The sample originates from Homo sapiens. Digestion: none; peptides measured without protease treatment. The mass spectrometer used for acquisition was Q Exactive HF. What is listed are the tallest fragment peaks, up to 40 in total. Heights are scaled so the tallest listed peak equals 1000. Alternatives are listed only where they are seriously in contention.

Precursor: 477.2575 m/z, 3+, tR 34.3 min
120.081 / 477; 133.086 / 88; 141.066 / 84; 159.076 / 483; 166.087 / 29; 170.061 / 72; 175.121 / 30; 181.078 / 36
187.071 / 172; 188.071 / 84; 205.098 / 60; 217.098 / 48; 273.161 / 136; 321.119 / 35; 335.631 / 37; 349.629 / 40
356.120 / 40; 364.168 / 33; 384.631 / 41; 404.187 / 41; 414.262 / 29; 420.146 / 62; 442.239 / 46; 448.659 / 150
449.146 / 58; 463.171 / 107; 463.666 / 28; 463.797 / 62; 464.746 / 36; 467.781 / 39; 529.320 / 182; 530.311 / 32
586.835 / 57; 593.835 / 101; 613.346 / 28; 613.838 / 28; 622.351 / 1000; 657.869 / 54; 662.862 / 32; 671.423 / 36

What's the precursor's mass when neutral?
1428.751 Da, obtained as 3 × (m/z − 1.00728).

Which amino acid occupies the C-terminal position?
A (alanine).

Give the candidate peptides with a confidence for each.
DAGEMVRQARILA 99%

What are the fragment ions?
159.076 a2, 187.071 b2, 414.262 y7^2+, 463.797 y8^2+, 529.320 y9^2+, 593.835 y10^2+, 613.346 y11-H2O^2+, 613.838 y11-NH3^2+, 622.351 y11^2+, 657.869 y12^2+, 671.423 y6